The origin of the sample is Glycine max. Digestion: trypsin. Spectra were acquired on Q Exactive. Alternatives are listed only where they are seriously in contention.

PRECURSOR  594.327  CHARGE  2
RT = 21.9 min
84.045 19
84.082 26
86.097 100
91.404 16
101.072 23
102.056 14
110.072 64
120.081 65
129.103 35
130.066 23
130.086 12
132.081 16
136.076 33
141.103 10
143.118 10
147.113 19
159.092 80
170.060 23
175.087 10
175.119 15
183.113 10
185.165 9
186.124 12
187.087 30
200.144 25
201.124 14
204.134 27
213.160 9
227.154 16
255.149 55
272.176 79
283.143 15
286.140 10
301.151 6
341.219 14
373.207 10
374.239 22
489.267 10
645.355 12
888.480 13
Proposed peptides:
* WISGVGVDGIGK | very strong, 99%
Mods: none
Elemental formula: C54H86N14O16
Bonds covered: 6 of 11
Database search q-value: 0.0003
Protein's organism: Glycine max
Measured neutral mass: 1186.639 Da
Residues the ladder does not order: W1-I2, S3-V5, G6-V7, G9-I10
Peaks accounted for: y1 = 147.11, y2 = 204.13, y4 = 374.24, y5 = 489.27, y7 = 645.36, y10 = 888.48, y1-H2O = 129.10, y1-NH3 = 130.09, y2-H2O = 186.12, a2 = 272.18, int. DGI = 286.14, int. SGVG = 301.15, K-NH3 immonium = 84.08, L/I immonium = 86.10, W immonium = 159.09